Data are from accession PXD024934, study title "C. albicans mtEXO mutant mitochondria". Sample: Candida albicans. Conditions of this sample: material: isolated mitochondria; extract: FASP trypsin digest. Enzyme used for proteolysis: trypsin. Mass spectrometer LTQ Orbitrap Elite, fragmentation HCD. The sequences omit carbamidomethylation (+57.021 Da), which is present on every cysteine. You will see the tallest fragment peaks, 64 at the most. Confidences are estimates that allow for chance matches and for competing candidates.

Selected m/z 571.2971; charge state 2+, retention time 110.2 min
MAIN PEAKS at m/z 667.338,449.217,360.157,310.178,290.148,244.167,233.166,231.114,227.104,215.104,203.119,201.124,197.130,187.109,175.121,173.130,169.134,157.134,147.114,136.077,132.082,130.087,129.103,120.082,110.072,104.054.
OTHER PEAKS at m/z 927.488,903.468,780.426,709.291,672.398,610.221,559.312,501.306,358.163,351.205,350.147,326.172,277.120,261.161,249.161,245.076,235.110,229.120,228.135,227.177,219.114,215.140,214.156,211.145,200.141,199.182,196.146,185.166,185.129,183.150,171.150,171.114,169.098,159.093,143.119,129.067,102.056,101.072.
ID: VDFIDEIYK, 0.99
Modified residues: none
Molecular formula: C54H80N10O17
Calculated mass: 1140.5703 Da
Protein's organism: Candida albicans
Neutral mass: 1140.580 Da
Stretches of unproven order: V1-D2, D5-I7
Fragment assignments: 120.08 = imm(F), 136.08 = imm(Y), 129.10 = y1-H2O, 147.11 = y1, 130.09 = y1-NH3, 310.18 = y2, 215.10 = b2, 187.11 = a2, 667.34 = y5, 102.06 = imm(E), 358.16 = int. IDE, 780.43 = y6, 927.49 = y7